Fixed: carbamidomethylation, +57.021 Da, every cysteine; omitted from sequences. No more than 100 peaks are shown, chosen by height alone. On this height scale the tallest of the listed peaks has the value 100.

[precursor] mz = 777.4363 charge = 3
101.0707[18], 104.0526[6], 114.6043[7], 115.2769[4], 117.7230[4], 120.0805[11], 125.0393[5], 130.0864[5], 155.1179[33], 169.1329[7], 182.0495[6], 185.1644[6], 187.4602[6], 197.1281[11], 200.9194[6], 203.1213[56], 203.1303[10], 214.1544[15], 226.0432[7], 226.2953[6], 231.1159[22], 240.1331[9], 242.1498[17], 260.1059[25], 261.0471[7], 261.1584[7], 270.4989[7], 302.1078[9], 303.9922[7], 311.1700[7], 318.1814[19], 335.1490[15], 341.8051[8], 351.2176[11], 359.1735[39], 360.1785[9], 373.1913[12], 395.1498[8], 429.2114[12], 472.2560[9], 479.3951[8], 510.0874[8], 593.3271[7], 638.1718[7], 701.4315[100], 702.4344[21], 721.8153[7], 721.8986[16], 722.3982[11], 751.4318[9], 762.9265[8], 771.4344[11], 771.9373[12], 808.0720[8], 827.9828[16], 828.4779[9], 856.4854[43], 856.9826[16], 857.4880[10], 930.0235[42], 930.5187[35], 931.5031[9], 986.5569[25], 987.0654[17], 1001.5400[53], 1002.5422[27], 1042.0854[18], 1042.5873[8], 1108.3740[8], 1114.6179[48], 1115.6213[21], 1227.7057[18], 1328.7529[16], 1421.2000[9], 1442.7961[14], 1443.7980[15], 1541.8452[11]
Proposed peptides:
1. VMQLFGLVNTLLANDPTSLRK: very high, 99%
Modified residues: none
Molecular formula: C104H176N28O30S
Backbone bonds with an ion: 12 of 20
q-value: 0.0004
Protein match: Serine/threonine-protein kinase mTOR (MTOR, P42345)
Protein's organism: Homo sapiens
Observed mass: 2329.287 Da
Order not fixed by the main ion series: V1-M2, A13-D15, P16-K21
Fragment annotation: y6 = 701.4315, y6++ = 351.2176, y9 = 1001.5400, y10 = 1114.6179, y11 = 1227.7057, y12 = 1328.7529, y13 = 1442.7961, y13++ = 721.8986, y14 = 1541.8452, y14++ = 771.4344, y15++ = 827.9828, y16++ = 856.4854, y17++ = 930.0235, y18++ = 986.5569, b2 = 231.1159, b3 = 359.1735, b4 = 472.2560, y1-NH3 = 130.0864, y14-NH3++ = 762.9265, y19-NH3++ = 1042.0854, a2 = 203.1213, QL-CO internal = 214.1544, QL internal = 242.1498, MQ internal = 260.1059, LF internal = 261.1584, LFG internal = 318.1814, MQL internal = 373.1913, imm(Q) = 101.0707, imm(M) = 104.0526, imm(F) = 120.0805, b3 13C = 360.1785, y6 13C = 702.4344, y13++ 13C = 722.3982, y14++ 13C = 771.9373, y15++ 13C = 828.4779, y16++ 13C = 856.9826, y16++ 13C2 = 857.4880, y17++ 13C = 930.5187, y18++ 13C = 987.0654, y9 13C = 1002.5422, y19-NH3++ 13C = 1042.5873, y10 13C = 1115.6213, y13 13C = 1443.7980

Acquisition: The sample was sourced from Homo sapiens. Conditions of this sample: run type: fraction series; material: purified dynactin complex from brain; treatment: BS3 crosslinking; dose: 1.5 mM BS3; time: 2 hours crosslinking at 4 °C; extract: peptide size exclusion crosslink enrichment; fraction: SEC fraction 10. Protease: trypsin. Note that the instrument was Orbitrap Fusion Lumos.